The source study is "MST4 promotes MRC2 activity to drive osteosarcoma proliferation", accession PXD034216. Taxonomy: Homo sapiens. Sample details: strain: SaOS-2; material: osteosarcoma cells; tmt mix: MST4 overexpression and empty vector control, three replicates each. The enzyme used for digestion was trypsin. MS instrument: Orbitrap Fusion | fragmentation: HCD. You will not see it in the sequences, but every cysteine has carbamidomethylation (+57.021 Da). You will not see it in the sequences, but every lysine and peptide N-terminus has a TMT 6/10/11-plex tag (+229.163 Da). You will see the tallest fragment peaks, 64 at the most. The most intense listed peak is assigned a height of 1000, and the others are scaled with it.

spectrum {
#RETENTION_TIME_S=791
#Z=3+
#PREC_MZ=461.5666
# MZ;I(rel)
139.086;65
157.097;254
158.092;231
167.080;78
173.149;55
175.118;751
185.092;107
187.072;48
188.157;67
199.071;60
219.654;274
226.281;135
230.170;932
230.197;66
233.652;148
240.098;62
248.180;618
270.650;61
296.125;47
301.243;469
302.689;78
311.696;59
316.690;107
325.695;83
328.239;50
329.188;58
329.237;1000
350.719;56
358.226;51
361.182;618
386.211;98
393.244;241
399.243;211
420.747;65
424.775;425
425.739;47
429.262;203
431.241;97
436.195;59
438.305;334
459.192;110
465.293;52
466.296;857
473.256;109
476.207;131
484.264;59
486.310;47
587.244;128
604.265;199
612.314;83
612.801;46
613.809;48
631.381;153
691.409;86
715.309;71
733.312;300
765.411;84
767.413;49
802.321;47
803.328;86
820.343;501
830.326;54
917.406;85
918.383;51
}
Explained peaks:
y1: 175.118
y3: 361.182
y4: 476.207
y5: 604.265
y6: 733.312
y7: 820.343
y8: 917.406
y8^2+: 459.192
b1: 329.237
b2: 466.296
b2^2+: 233.652
b4^2+: 325.695
y1-NH3: 158.092
y5-NH3: 587.244
y6-H2O: 715.309
y7-H2O: 802.321
y7-NH3: 803.328
b4-H2O^2+: 316.690
a1: 301.243
a2: 438.305
internal PS-CO: 157.097
internal PS-H2O: 167.080
internal PS: 185.092
internal GE: 187.072
tag ion: 230.170
Rank 1: VHPSEQDGER (confident, 99%)
Modifications: only the fixed ones
Elemental formula: C54[13C]4H92N17[15N]O21
Cleavages seen: 8 of 9
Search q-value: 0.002
From protein: tRNA (guanine(6)-N(2))-methyltransferase THUMP3 (THUMPD3, Q9BV44)
Precursor neutral mass: 1381.678 Da
Termini: one end was not made by the enzyme
Residues whose order the peaks leave open: G8-E9